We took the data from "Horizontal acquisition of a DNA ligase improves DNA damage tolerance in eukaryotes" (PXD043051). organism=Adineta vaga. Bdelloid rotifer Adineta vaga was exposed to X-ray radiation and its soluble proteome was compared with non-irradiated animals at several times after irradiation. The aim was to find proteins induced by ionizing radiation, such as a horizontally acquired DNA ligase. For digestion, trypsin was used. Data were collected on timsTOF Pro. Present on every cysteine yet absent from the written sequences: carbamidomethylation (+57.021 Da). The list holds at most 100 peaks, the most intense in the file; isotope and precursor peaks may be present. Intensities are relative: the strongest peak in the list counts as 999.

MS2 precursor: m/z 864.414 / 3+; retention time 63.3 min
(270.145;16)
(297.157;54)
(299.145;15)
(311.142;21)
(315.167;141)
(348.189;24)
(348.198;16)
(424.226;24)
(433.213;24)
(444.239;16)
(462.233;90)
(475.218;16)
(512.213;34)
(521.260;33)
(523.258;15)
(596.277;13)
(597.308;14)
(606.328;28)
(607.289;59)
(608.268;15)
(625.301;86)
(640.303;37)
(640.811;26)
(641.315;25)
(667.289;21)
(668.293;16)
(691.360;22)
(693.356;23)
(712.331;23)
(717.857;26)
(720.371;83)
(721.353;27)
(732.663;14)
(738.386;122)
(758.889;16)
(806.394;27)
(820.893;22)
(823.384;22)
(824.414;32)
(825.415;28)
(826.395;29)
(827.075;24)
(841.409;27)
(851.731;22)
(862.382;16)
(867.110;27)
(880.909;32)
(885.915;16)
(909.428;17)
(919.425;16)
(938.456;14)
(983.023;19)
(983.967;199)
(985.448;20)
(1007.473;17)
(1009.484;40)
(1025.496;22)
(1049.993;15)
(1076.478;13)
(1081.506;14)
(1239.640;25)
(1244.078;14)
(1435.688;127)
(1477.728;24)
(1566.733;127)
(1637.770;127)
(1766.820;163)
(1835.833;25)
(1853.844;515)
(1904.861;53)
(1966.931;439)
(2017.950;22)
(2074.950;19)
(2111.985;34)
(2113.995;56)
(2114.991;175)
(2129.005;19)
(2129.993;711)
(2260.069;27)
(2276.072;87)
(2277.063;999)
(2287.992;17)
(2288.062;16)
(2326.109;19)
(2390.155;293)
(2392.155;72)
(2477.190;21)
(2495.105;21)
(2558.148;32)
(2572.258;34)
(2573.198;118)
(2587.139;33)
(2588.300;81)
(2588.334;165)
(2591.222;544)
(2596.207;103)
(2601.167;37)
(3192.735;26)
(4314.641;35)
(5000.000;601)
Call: NSIFYLSEAMGVAQHHDAVSGTEK, 0.99
Elemental formula: C112H171N31O38S | Share of listed intensity explained: 66% | Residues the ladder does not order: G11-V12, A13-H16, A18-V19, S20-K24
Assignments: 297.16 = b3-H2O, 311.14 = internal FY, 315.17 = b3, 348.19 = internal SIF, 424.23 = internal IFY, 462.23 = b4, 521.26 = y5, 596.28 = y11-NH3++, 597.31 = a5, 607.29 = b5-H2O, 608.27 = b5-NH3, 625.30 = b5, 640.30 = y12++, 691.36 = y7, 720.37 = b6-H2O, 721.35 = b6-NH3, 738.39 = b6, 806.39 = y8, 826.40 = y23+++, 983.97 = y19++, 1007.47 = b9-H2O, 1025.50 = b9, 1435.69 = y14, 1566.73 = y15, 1637.77 = y16, 1766.82 = y17, 1835.83 = y18-H2O, 1853.84 = y18, 1966.93 = y19, 2111.99 = y20-H2O, 2129.99 = y20, 2260.07 = y21-NH3, 2277.06 = y21, 2390.16 = y22, 2477.19 = y23, 2591.22 = precursor